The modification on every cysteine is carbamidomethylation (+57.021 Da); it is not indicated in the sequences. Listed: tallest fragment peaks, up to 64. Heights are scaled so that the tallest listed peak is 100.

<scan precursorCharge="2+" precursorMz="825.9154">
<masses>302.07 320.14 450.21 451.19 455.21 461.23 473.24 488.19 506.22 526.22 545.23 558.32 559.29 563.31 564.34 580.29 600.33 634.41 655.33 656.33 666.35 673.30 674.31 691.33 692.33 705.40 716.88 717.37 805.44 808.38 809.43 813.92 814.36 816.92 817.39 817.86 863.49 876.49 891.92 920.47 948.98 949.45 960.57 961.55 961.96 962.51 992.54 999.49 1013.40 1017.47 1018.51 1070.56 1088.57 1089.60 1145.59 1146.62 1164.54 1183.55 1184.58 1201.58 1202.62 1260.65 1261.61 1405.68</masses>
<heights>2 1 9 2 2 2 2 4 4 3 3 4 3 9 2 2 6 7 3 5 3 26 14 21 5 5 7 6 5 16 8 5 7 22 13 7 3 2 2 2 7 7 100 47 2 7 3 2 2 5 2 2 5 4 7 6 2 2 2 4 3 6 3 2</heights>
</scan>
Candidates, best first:
1) AFTADGQPSAAALGFAR | 0.99
Elemental formula: C73H111N21O23; Precursor mass error: +0.0 ppm; Protein: Glycine--tRNA ligase beta subunit (glyS, A0A1E7YKV2); Organism: Acidithiobacillus caldus; Residues whose order the peaks leave open: A1-F2, G6-Q7, S9-A10, A12-L13, G14-F15, A16-R17
Labelled peaks:
y4: 450.21
y6: 634.41
y7: 705.40
y9: 863.49
y10: 960.57
y12: 1145.59
y13: 1260.65
y14++: 666.35
y15++: 716.88
b3: 320.14
b5: 506.22
b7: 691.33
b11: 1017.47
b13: 1201.58
b15: 1405.68
b5-H2O: 488.19
b6-H2O: 545.23
b7-H2O: 673.30
b11-H2O: 999.49
b13-H2O: 1183.55
b6 or y5: 563.31
precursor-H2O++: 816.92
y4 isotope: 451.19
b7 isotope: 692.33
y10 isotope: 961.55
b11 isotope: 1018.51
y12 isotope: 1146.62
b13 isotope: 1202.62
y13 isotope: 1261.61

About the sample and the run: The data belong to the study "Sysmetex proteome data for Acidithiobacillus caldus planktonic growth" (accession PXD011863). The origin of the sample is Acidithiobacillus caldus. Sample details: material: planktonic cells. Digestion enzyme: trypsin. The instrument used was LTQ Orbitrap Elite. Fragment tolerance: 0.5 m/z.